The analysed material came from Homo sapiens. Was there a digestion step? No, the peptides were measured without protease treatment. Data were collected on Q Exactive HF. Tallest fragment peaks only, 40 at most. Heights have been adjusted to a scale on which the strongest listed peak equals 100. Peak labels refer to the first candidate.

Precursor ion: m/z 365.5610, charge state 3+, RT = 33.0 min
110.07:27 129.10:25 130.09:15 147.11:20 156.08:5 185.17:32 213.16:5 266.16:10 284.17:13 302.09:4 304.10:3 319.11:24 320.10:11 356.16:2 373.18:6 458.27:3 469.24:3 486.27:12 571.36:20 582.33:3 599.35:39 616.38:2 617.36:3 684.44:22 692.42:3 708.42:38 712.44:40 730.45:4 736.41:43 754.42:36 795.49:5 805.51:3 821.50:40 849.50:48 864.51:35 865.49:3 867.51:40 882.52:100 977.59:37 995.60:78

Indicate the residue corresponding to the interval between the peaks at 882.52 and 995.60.
The difference is 113.08, which corresponds to leucine or isoleucine (L/I), residue mass 113.08.

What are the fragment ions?
110.07 = Imm-H | 129.10 = y1-H2O | 130.09 = y1-NH3 | 147.11 = y1 | 185.17 = a2 | 213.16 = b2 | 266.16 = y2-H2O | 284.17 = y2 | 373.18 = int(SER) | 486.27 = int(LSER) | 795.49 = y6 | 864.51 = y7-H2O | 865.49 = y7-NH3 | 882.52 = y7 | 977.59 = y8-H2O | 995.60 = y8

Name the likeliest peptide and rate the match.
VLSERLLHK (confidence 99%)

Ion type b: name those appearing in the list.
b2.

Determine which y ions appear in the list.
y1, y2, y6, y7 and y8.

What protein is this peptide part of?
Interferon-stimulated gene 20 kDa protein (ISG20, Q96AZ6), residues 132 to 140.

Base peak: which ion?
m/z 882.52: y7, the last 7 residues (SERLLHK), charge 1+.